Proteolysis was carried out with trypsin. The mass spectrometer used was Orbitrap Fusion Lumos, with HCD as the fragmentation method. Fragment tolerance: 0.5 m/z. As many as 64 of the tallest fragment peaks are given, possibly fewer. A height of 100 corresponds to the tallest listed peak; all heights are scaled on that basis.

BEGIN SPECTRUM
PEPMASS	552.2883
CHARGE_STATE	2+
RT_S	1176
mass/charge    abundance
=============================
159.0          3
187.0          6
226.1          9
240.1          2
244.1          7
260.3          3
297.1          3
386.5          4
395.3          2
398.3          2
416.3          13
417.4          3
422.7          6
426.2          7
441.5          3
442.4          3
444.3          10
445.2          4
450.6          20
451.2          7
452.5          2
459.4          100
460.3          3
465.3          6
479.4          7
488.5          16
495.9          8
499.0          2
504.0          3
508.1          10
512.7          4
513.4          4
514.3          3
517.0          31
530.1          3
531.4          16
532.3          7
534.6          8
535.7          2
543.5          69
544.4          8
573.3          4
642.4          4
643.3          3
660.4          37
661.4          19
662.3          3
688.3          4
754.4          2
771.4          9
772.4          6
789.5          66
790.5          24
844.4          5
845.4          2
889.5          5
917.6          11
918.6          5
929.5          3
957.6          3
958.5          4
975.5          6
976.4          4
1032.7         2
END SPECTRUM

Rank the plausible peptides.
ADKEEDRIK (prob. 0.99)

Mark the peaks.
a2 159.0; y2 260.3; b3-H2O 297.1; y6^2 395.3; y3-H2O 398.3; y3 416.3; y3 M+1 417.4; b4-H2O 426.2; b4 444.3; b4 M+1 445.2; y7^2 459.4; y8-H2O^2 508.1; y4-H2O 513.4; y8^2 517.0; y4 531.4; y4 M+1 532.3; parent-H2O^2 543.5; b5 573.3; y5-H2O 642.4; y5 660.4; y5 M+1 661.4; b6 688.3; y6-H2O 771.4; y6 789.5; y6 M+1 790.5; b7 844.4; b7 M+1 845.4; y7 917.6; y7 M+1 918.6; a8 929.5; b8 957.6

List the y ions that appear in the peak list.
y2, y3, y4, y5, y6, y7 and y8.

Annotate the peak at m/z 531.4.
That peak, m/z 531.4, is y4: the last 4 residues (DRIK), charge 1+.

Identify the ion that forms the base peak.
For m/z 459.4, the assignment is y7^2: the last 7 residues (KEEDRIK), charge 2+.